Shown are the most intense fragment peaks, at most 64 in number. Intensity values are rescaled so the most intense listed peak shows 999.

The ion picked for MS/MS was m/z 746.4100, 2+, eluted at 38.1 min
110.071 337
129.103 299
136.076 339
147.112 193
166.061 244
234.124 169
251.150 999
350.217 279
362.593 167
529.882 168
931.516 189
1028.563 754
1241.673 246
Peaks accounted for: 110.071 -> imm H, 129.103 -> y_1-18, 147.112 -> y_1, 251.150 -> b_2, 350.217 -> b_3, 931.516 -> y_9, 1028.563 -> y_10, 1241.673 -> y_12
First choice: IHVNPPAEVSTSLK
How sure: strong
Modifications: none
Calculated mass: 1490.8093 Da
Precursor mass error: -2.6 ppm
Matched intensity: 75%
Bonds covered: 5 of 13
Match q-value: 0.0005
From protein: Alpha-1,3-mannosyl-glycoprotein 4-beta-N-acetylglucosaminyltransferase A (MGAT4A, Q9UM21)
Location: 388-401
Measured neutral mass: 1490.805 Da

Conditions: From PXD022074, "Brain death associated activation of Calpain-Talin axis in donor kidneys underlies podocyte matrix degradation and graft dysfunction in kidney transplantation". The sample comes from Homo sapiens. Experimental condition: run type: fraction series; material: kidney cortex biopsy, pooled; fraction: gel slice 11. Proteolysis was carried out with trypsin. The instrument was Q Exactive HF.